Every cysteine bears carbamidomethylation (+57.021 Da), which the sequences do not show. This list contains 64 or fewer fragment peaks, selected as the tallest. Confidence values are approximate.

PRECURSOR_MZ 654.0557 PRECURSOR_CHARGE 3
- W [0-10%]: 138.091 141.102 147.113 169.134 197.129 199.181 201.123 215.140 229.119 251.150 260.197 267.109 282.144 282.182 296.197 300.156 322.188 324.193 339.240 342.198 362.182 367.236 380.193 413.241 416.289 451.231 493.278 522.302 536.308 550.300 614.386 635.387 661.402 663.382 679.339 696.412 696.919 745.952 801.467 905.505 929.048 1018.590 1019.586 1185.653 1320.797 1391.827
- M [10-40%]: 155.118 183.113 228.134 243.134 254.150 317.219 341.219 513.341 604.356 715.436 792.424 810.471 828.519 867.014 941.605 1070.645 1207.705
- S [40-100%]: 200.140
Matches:
- NLIEVALHELLTTPVGIK, probability 0.99
Mods: none
Calculated mass: 1959.1405 Da
Mass error: +2.5 ppm
Backbone bonds with an ion: 16 of 17
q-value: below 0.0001
Observed mass: 1959.145 Da
Assigned peaks:
147.11 → y_1
260.20 → y_2
317.22 → y_3
416.29 → y_4
513.34 → y_5
614.39 → y_6
715.44 → y_7
828.52 → y_8
941.61 → y_9
1070.65 → y_10
1207.71 → y_11
604.36 → y_11++
1320.80 → y_12
1391.83 → y_13
696.41 → y_13++
745.95 → y_14++
810.47 → y_15++
867.01 → y_16++
228.13 → b_2
341.22 → b_3
801.47 → y_15-H2O++
324.19 → b_3-NH3
200.14 → a_2
169.13 → int. PV-CO
197.13 → int. PV
201.12 → int. EV-CO
215.14 → int. LT
229.12 → int. EV
243.13 → int. IE
251.15 → int. LH
254.15 → int. PVG
267.11 → int. HE
282.14 → int. EVA-H2O
300.16 → int. EVA
322.19 → int. ALH
362.18 → int. LHE-H2O
367.24 → int. PVGI
380.19 → int. LHE
413.24 → int. IEVA
451.23 → int. ALHE
493.28 → int. LHEL
696.92 → y_13++ 13C

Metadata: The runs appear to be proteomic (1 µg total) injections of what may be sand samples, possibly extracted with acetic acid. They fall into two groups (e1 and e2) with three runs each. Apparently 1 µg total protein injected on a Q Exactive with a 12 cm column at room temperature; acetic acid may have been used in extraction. Proteolytic enzyme: trypsin. The fragments were produced by HCD.